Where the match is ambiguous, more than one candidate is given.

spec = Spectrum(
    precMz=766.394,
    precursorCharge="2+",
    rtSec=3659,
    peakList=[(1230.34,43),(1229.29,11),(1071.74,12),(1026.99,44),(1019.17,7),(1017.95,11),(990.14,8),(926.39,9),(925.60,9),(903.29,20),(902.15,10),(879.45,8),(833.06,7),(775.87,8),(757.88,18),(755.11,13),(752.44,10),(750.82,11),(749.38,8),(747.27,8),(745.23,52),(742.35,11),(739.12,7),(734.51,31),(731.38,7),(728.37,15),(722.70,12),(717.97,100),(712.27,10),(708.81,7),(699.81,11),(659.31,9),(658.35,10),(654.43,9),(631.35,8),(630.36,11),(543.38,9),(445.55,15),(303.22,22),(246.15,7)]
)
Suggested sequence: (tmt)-VVDDEDLVDQR (confidence 98%)
PTMs: a TMT 6/10/11-plex tag on the N-terminus
Theoretical neutral mass: 1530.7729 Da
Explained intensity: 20%
Taxon: Homo sapiens
Neutral mass: 1530.773 Da
Peak assignments: y2 (303.22); b3 (543.38); y5 (630.36); b4 (658.35); y6-17 (728.37); y6 (745.23); b6 (902.15)

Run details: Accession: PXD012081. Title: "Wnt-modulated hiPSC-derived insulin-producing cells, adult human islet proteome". The material is from Homo sapiens. Protease: trypsin. MS instrument: Orbitrap Fusion | fragmentation: CID. Low-resolution MS/MS; allow 0.5 m/z on fragment masses.